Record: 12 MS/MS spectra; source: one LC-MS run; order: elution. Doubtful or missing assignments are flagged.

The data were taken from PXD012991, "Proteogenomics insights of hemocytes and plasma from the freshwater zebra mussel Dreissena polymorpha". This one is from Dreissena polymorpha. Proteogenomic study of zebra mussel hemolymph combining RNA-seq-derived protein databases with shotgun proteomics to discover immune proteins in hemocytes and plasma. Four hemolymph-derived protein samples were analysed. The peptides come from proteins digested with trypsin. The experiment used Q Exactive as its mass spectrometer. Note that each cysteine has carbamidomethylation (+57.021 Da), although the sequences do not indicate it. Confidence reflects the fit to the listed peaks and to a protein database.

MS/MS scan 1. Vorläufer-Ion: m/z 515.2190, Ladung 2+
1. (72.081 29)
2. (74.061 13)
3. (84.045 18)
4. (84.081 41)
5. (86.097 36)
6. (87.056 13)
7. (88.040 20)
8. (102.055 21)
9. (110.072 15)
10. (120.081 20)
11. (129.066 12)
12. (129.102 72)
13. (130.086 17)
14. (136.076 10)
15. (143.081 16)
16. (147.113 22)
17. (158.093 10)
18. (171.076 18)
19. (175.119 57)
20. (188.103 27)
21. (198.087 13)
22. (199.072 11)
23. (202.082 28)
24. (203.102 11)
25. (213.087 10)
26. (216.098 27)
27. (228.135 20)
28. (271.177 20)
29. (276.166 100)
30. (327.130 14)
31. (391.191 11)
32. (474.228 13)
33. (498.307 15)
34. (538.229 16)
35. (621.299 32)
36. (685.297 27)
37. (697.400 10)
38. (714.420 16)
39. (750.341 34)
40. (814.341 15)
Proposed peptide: NTEFM[+15.9949]DTR
Est. probability: 99%
Competing matches: none found
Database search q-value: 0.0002
Peak identities:
ion	m/z
imm. T	74.061
imm. E-H2O	84.045
a1	87.056
imm. D	88.040
imm. E	102.055
imm. F	120.081
y1-NH3	158.093
y1	175.119
a2	188.103
b2-H2O	198.087
b2-NH3	199.072
b2	216.098
y2	276.166
b3-H2O	327.130
y3	391.191
y4-CH4SO	474.228
y4	538.229
y5-CH4SO	621.299
y5	685.297
y6-CH4SO	750.341
y6	814.341

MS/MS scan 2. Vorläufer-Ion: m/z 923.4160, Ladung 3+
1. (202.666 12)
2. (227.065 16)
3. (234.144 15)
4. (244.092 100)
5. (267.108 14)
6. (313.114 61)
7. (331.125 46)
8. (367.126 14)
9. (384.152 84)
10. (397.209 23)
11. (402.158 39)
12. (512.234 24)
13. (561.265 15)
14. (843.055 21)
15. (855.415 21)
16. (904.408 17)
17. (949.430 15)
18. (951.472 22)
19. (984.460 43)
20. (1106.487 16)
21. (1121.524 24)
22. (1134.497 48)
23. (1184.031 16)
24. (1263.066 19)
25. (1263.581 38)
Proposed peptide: DQSAVGWEHHETAAQHESQKDYSK
Est. probability: 90%
Competing matches: none found
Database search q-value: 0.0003
Peak identities:
ion	m/z
b2-NH3	227.065
y2	234.144
b2	244.092
internal-EH	267.108
b3-H2O	313.114
b3	331.125
b4-H2O	384.152
y3	397.209
b4	402.158
y4	512.234
y9++	561.265
y7	855.415
y8	984.460
y9	1121.524
y19++	1134.497
y20++	1184.031
y22++	1263.066

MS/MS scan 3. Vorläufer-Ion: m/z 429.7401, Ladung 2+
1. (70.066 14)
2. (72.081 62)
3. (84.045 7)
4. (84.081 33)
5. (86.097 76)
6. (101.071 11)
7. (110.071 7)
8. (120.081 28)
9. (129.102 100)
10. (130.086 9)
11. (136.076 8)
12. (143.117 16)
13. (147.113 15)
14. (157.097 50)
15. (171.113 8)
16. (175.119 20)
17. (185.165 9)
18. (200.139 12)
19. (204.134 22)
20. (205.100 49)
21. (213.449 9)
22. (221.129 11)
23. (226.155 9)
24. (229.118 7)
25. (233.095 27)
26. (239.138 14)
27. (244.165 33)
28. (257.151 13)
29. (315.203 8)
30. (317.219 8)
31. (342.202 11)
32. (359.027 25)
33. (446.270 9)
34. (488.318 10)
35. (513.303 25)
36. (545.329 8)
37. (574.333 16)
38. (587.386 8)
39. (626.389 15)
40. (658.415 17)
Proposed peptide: TMLPTAPK
Est. probability: 99%
Competing matches: none found
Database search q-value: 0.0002
Peak identities:
ion	m/z
imm. P	70.066
imm. K-NH3	84.081
imm. L/I	86.097
y1-H2O	129.102
y1-NH3	130.086
y1	147.113
a2	205.100
y2-H2O	226.155
b2	233.095
y2	244.165
y3	315.203
y5	513.303
y6	626.389

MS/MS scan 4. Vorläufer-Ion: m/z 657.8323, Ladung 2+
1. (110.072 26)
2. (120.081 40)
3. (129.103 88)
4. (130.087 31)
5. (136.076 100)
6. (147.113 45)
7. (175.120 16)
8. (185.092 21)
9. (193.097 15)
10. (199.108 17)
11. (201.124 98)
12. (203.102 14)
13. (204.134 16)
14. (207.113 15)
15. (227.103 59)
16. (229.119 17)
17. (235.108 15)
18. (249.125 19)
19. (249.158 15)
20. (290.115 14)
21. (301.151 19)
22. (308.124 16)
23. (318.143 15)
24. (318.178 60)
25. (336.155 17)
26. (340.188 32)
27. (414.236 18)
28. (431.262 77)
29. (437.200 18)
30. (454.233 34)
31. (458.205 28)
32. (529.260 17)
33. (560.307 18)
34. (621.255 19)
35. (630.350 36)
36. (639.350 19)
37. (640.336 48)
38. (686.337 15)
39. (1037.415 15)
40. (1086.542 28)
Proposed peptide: DIGSTSHEDILK
Est. probability: 60%
Competing matches: something unlisted (prob. 40%)
Peak identities:
ion	m/z
imm. H	110.072
y1-H2O	129.103
y1-NH3	130.087
y1	147.113
a2	201.124
b2	229.119
y10	1086.542

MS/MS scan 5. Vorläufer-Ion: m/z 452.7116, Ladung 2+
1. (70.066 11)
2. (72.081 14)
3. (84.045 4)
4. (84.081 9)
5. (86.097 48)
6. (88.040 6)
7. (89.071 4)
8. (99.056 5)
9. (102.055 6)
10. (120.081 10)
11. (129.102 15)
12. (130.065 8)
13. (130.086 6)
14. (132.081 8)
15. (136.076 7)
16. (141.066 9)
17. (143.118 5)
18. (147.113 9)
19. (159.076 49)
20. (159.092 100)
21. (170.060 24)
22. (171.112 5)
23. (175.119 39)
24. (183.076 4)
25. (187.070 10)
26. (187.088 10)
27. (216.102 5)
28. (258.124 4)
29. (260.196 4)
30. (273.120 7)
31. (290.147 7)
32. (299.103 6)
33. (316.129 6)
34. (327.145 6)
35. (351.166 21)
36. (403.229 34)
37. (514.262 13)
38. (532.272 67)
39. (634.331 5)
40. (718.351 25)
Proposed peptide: DAWEIDR
Est. probability: 99%
Competing matches: none found
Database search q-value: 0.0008
Peak identities:
ion	m/z
imm. E-H2O	84.045
imm. L/I	86.097
a1	88.040
imm. E	102.055
a2	159.076
imm. W	159.092
y1	175.119
b2	187.070
y4-NH3++	258.124
y2-NH3	273.120
y2	290.147
internal-WE	316.129
y5-NH3++	351.166
y3	403.229
y4-H2O	514.262
y4	532.272
y5	718.351

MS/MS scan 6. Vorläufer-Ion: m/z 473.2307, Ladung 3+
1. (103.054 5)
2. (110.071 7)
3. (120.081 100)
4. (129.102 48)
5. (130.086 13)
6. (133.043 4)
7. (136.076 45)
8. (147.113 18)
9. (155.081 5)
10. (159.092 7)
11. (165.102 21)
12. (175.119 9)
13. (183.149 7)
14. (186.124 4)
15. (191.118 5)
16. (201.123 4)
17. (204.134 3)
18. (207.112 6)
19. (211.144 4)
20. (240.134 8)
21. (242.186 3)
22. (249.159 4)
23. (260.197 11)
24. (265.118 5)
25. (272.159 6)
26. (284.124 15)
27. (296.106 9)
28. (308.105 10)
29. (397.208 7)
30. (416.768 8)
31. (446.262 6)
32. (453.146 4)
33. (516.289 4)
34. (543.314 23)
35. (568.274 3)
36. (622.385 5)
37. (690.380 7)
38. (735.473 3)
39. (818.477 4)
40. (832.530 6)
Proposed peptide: FCYEKFPGELK
Est. probability: 99%
Competing matches: none found
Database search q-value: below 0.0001
Peak identities:
ion	m/z
imm. F	120.081
y1-H2O	129.102
y1-NH3	130.086
imm. C(cam)	133.043
imm. Y	136.076
y1	147.113
internal-PG	155.081
y2-H2O	242.186
y2	260.197
y5++	272.159
internal-PGE	284.124
b2	308.105
internal-PGEL	397.208
y4	446.262
internal-CYE	453.146
y5	543.314
internal-YEKF	568.274
y6	690.380
y7	818.477

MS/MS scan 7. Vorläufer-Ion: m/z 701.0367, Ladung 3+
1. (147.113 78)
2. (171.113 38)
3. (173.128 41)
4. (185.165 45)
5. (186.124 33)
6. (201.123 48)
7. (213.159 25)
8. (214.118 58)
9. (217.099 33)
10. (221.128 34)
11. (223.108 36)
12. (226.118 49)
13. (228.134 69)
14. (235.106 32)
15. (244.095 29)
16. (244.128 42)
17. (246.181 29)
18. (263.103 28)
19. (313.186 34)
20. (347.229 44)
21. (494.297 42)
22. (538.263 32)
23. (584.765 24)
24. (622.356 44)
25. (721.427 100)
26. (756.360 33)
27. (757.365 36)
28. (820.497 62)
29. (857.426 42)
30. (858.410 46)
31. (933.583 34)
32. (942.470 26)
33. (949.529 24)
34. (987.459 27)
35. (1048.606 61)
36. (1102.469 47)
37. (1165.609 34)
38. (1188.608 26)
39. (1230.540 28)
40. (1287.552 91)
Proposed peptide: FDKFSNEGKDLVVQFTVK
Est. probability: 99%
Competing matches: none found
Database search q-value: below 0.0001
Peak identities:
ion	m/z
y1	147.113
a2	235.106
y2	246.181
b2	263.103
y3	347.229
y4	494.297
b4	538.263
b10++	584.765
y5	622.356
y6	721.427
y7	820.497
y8	933.583
y9	1048.606

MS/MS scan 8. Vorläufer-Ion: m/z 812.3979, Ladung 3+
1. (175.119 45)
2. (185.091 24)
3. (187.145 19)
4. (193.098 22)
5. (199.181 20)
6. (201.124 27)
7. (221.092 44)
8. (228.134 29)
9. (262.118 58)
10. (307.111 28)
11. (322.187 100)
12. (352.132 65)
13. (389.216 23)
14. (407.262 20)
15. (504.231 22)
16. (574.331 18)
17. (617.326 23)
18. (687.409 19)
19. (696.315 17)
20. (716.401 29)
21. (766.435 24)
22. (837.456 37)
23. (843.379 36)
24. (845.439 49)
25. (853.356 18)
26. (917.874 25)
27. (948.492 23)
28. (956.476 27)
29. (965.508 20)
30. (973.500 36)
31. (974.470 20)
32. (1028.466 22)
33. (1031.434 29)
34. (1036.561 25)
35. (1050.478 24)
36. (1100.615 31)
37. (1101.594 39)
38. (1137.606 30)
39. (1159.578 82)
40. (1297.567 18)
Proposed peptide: KKEEEDYQFTTAQAFLDMLK
Est. probability: 90%
Competing matches: none found
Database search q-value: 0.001
Peak identities:
ion	m/z
y7	837.456
y8-NH3	948.492
b16-H2O++	956.476
y8	965.508
y9	1036.561
b8	1050.478
y10	1137.606

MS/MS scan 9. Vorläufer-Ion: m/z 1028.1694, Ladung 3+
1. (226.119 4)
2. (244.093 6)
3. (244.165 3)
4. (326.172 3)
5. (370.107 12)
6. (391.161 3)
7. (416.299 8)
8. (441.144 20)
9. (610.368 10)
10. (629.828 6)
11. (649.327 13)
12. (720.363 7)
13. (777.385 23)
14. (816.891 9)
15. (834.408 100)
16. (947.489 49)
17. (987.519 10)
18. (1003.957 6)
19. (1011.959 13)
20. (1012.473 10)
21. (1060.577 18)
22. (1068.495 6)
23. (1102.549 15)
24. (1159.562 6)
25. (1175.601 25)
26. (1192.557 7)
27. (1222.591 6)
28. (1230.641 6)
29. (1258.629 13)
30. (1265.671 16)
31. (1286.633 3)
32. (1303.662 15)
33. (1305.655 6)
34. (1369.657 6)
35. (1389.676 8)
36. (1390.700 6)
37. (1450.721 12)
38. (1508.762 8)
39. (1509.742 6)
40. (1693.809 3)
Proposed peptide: KRPLDYVDDGVMNEFQDLLGGASSTAQR
Est. probability: 99%
Competing matches: none found
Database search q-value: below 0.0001
Peak identities:
ion	m/z
internal-NE	244.093
internal-PLD	326.172
internal-NEF	391.161
b5	610.368
b11++	629.828
y6	649.327
y7	720.363
y8	777.385
b14++	816.891
y9	834.408
y10	947.489
b8	987.519
b17++	1011.959
y11	1060.577
b18++	1068.495
b9	1102.549
b10	1159.562
y12	1175.601
a11	1230.641
b11	1258.629
y13-NH3	1286.633
y13	1303.662
b12	1389.676
y14	1450.721
y16	1693.809

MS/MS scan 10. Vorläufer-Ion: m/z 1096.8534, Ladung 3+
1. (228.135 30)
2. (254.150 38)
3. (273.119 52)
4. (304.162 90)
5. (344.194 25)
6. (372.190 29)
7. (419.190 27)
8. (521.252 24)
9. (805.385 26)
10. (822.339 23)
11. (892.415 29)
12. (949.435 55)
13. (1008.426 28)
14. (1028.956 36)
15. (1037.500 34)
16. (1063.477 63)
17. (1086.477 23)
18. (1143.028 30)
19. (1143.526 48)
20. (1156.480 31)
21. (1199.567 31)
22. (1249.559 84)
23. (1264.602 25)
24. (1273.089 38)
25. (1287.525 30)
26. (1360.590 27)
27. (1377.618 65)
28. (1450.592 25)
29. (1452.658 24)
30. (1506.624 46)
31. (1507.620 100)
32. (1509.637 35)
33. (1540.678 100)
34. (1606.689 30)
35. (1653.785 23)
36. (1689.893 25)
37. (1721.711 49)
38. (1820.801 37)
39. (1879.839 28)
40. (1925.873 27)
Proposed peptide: ASLNSGDVFILDMGNTIYQWNGSGSNKDER
Est. probability: 90%
Competing matches: none found
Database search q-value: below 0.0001
Peak identities:
ion	m/z
internal-LN	228.135
b3-H2O	254.150
internal-GNT	273.119
y2	304.162
internal-LNSG	372.190
y3	419.190
y7	805.385
y8	892.415
y9	949.435
y18++	1028.956
y10	1063.477
y19++	1086.477
y20++	1143.028
y20++ M+1	1143.526
y21++	1199.567
y11	1249.559
y22++	1273.089
y12-NH3	1360.590
y12	1377.618
y13	1540.678
y14	1653.785
y17	1925.873

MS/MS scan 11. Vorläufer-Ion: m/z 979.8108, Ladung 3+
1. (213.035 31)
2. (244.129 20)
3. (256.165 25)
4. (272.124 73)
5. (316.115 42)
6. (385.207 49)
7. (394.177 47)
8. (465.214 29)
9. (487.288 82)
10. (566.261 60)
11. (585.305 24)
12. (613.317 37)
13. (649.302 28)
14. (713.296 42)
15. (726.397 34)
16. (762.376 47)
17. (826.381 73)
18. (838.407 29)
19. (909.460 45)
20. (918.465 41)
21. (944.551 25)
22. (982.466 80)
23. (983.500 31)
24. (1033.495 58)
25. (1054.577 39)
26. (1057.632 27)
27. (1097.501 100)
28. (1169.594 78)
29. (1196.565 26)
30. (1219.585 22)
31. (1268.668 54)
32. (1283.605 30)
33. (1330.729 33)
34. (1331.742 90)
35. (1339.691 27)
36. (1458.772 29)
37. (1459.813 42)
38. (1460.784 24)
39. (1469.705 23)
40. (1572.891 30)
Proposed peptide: AALEDLLKEADVAEDASVDGVLM[+15.9949]TACSK
Est. probability: 99%
Competing matches: none found
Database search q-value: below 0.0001
Peak identities:
ion	m/z
b3	256.165
internal-VDG	272.124
internal-EAD	316.115
b4	385.207
y3	394.177
y4	465.214
y5	566.261
b11++	585.305
b6	613.317
y6	713.296
b7	726.397
y7-CH4SO	762.376
y7	826.381
y9-CH4SO	918.465
y9	982.466
y10-CH4SO	1033.495
b10	1054.577
y10	1097.501
b11	1169.594
y11	1196.565
y23++	1219.585
b12	1268.668
y12	1283.605
b13	1339.691

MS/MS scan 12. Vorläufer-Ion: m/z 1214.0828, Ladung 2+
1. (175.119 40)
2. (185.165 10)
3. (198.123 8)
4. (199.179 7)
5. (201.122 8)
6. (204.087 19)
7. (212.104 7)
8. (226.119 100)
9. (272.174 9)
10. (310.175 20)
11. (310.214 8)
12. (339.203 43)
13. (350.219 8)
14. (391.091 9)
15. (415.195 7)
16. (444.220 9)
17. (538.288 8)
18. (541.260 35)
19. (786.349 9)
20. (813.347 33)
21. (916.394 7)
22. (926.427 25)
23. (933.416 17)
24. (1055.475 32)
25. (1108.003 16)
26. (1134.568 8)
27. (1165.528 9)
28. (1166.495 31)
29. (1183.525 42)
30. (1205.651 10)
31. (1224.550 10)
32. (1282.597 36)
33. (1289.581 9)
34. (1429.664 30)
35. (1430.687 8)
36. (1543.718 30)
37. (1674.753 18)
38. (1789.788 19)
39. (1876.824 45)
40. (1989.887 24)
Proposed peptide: VLPQLSDMNFVQELCDDLYK
Est. probability: 99%
Competing matches: none found
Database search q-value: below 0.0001
Peak identities:
ion	m/z
a2	185.165
internal-PQ-CO	198.123
internal-LS	201.122
internal-PQ	226.119
y2	310.175
b3	310.214
internal-LPQ	339.203
internal-CDD	391.091
y4	538.288
internal-PQLSD	541.260
y6	813.347
y7	926.427
y8	1055.475
y18++	1108.003
y9-H2O	1165.528
y9-NH3	1166.495
y9	1183.525
y10	1282.597
y11	1429.664
y12	1543.718
y13	1674.753
y14	1789.788
y15	1876.824
y16	1989.887